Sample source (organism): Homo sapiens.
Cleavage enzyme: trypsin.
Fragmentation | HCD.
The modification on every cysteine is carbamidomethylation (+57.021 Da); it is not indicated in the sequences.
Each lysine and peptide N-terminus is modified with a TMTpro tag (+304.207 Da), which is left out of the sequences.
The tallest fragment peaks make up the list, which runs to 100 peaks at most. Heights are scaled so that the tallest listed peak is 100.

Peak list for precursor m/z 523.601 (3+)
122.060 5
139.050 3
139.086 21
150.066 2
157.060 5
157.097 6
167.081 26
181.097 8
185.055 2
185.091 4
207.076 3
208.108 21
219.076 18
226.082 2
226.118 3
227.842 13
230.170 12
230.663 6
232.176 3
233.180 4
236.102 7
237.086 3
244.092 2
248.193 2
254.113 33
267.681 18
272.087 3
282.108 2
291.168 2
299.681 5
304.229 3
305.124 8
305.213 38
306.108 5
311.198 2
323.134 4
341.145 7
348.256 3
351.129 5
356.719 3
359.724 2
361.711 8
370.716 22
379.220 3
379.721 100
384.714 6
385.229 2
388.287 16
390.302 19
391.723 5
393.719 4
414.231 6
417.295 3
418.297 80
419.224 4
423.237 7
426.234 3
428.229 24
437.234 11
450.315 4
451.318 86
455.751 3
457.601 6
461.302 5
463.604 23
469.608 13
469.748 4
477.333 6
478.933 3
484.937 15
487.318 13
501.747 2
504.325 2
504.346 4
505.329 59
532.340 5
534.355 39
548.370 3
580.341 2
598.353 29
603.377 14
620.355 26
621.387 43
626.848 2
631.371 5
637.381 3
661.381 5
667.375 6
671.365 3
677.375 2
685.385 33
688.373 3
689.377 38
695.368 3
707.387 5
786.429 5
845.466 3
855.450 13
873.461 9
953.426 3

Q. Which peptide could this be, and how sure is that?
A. LSDS(+79.97)PSM(+15.99)K, 0.99

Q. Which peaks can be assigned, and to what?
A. {"267.681": "y2-CH4SO 2+", "291.168": "y2-NH3 2+", "299.681": "y2 2+", "305.213": "tag ion", "359.724": "y4-CH4SO 2+", "390.302": "a1", "391.723": "y4 2+", "418.297": "b1", "426.234": "y5-H3PO4 2+", "451.318": "y1", "477.333": "a2", "487.318": "b2-H2O", "505.329": "b2", "534.355": "y2-CH4SO", "580.341": "y2-H2O", "598.353": "y2", "620.355": "b3", "621.387": "y3-CH4SO", "667.375": "y3-H2O", "685.385": "y3", "689.377": "b4-H3PO4", "786.429": "b5-H3PO4", "873.461": "b6-H3PO4", "953.426": "b6-H2O"}

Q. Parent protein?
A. Polymerase delta-interacting protein 3 (POLDIP3, Q9BY77), residues 365 to 372.

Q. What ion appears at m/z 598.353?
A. m/z 598.353 is due to y2, that is, the last 2 residues (MK), charge 1+.

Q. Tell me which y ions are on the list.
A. y1, y2, y3 and y4.